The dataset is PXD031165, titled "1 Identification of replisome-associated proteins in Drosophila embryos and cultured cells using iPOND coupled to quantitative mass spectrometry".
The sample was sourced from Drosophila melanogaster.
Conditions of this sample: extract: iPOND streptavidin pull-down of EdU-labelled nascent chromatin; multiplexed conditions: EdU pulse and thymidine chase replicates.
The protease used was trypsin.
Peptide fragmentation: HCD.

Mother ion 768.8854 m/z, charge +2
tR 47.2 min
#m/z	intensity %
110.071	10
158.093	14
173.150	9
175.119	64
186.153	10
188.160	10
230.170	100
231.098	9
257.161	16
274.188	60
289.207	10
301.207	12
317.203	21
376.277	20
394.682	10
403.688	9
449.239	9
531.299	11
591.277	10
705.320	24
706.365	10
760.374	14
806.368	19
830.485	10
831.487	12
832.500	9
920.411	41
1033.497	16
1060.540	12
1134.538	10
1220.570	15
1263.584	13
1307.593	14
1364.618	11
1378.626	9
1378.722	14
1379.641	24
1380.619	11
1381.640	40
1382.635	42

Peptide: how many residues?
11 residues in total.

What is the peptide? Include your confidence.
1. (+229.16)-SC(+57.02)NNTNLTEVR (prob. 0.99)

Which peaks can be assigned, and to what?
tag ion at 230.170; y(1) at 175.119; y(2) at 274.188; b(6) at 920.411; b(4) at 705.320; b(1) at 317.203; b(5) at 806.368; y(2)-NH3 at 257.161; b(7) at 1033.497; y(10) at 1220.570; parent-NH3++ at 760.374; y(1)-NH3 at 158.093; b(9) at 1263.584; y(9) at 1060.540; b(3) at 591.277; b(8) at 1134.538; a(1) at 289.207; a(2) at 449.239; internal TE at 231.098

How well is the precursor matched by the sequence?
Error in ppm: -0.2 (calculated m/z 768.8855).

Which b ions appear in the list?
b1, b3, b4, b5, b6, b7, b8 and b9.

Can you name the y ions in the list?
y1, y2, y9 and y10.

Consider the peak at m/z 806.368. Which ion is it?
m/z 806.368 corresponds to b(5), i.e. the first 5 residues (SCNNT), charge 1+.